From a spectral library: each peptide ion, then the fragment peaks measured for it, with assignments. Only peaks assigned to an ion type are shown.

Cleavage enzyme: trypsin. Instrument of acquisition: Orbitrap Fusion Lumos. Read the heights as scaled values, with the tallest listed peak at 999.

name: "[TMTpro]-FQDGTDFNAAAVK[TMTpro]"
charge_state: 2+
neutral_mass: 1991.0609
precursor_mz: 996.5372
Mz: [305.21, 424.29, 451.32, 452.28, 550.39, 580.34, 621.42, 692.46, 695.37, 968.46, 969.46, 1229.57]
I: [332, 325, 999, 488, 306, 155, 512, 440, 697, 264, 323, 238]
ann: ["tag ion", "a1+", "y1+", "b1+", "y2+", "b2+", "y3+", "y4+", "b3+", "b6+", "b6+ 13C", "b8+"]
Assignment confidence: 99%

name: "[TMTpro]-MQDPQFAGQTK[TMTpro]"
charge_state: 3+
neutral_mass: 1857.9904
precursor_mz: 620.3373
Mz: [120.08, 213.09, 219.11, 226.12, 230.11, 244.09, 305.21, 331.71, 341.15, 373.19, 408.26, 436.25, 451.32, 552.37, 564.31, 662.31, 679.34, 680.42, 719.43, 720.42, 737.45, 776.39, 791.46, 808.48, 876.45, 904.45, 955.56, 1051.52]
I: [248, 21, 36, 220, 38, 18, 54, 45, 42, 34, 26, 158, 308, 357, 174, 35, 999, 43, 39, 52, 247, 63, 39, 96, 58, 327, 44, 26]
ann: ["immonium F", "internal DP", "internal FA", "internal PQ", "internal QT", "internal QD", "tag ion", "y3-H2O++", "internal QDP", "internal PQF", "a1+", "b1+", "y1+", "y2+", "b2+", "b3-NH3+", "b3+", "y3+", "y4-H2O+", "y4-NH3+", "y4+", "b4+", "y5-NH3+", "y5+", "a5+", "b5+", "y6+", "b6+"]
Assignment confidence: 99%

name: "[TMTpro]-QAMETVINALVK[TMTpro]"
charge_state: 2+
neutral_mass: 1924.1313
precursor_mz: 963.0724
Mz: [305.21, 405.28, 433.27, 451.32, 504.31, 550.39, 635.35, 663.47, 734.51, 736.40, 764.39, 847.43, 848.55, 865.44, 954.57, 1077.59, 1078.59, 1161.75, 1191.63, 1262.67, 1263.68, 1375.76, 1376.75]
I: [110, 133, 682, 999, 396, 535, 326, 266, 263, 95, 404, 121, 383, 437, 208, 273, 320, 153, 384, 205, 294, 216, 313]
ann: ["tag ion", "a1+", "b1+", "y1+", "b2+", "y2+", "b3+", "y3+", "y4+", "a4+", "b4+", "b5-H2O+", "y5+", "b5+", "parent-NH3++", "b7+", "b7+ 13C", "y8+", "b8+", "b9+", "b9+ 13C", "b10+", "b10+ 13C"]
Assignment confidence: 99%

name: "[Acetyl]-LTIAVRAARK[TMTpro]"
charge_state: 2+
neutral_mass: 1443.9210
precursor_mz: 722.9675
Mz: [305.21, 451.32, 590.39, 678.44, 696.45, 749.48, 767.49, 838.52, 994.62, 1289.82]
I: [157, 223, 52, 66, 124, 48, 74, 157, 195, 999]
ann: ["tag ion", "y1+", "y2-NH3+", "y3+", "b6+", "b7-H2O+", "b7+", "b8+", "b9+", "y9+"]
Assignment confidence: 95%

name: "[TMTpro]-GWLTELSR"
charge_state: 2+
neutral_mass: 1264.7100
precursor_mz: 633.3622
Mz: [175.12, 245.12, 305.21, 362.23, 375.23, 548.32, 605.32, 624.36, 661.40, 718.40, 744.43, 762.45, 891.49, 904.48, 1004.57]
I: [740, 197, 713, 353, 985, 602, 261, 573, 871, 368, 379, 639, 999, 221, 254]
ann: ["y1+", "y2-NH3+", "tag ion", "b1+", "y3+", "b2+", "y5+", "parent-H2O++", "b3+", "y6+", "b4-H2O+", "b4+", "b5+", "y7+", "b6+"]
Assignment confidence: 99%

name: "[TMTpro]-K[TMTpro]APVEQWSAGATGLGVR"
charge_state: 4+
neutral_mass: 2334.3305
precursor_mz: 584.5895
Mz: [159.09, 175.12, 212.10, 216.10, 230.11, 287.13, 305.21, 314.18, 331.21, 369.26, 404.78, 444.30, 453.31, 484.29, 501.31, 502.84, 567.36, 602.36, 631.39, 673.40, 712.41, 724.43, 730.42, 758.94, 767.95, 801.46, 808.55, 831.98, 870.48, 888.49, 1074.56, 1133.71]
I: [463, 65, 17, 28, 22, 17, 30, 45, 79, 92, 600, 50, 35, 21, 217, 719, 766, 275, 999, 137, 55, 49, 613, 84, 63, 401, 22, 26, 47, 387, 73, 15]
ann: ["immonium W", "y1+", "internal GAT-H2O", "internal SAG", "internal GAT", "internal SAGA", "tag ion", "y3-NH3+", "y3+", "b1++", "b2++", "y4+", "b3++", "y5-NH3+", "y5+", "b4++", "b5++", "y6+", "b6++", "y7+", "y8-H2O+", "b7++", "y8+", "b8-H2O++", "b8++", "y9+", "b2+", "b10++", "y10-H2O+", "y10+", "y11+", "b5+"]
Assignment confidence: 99%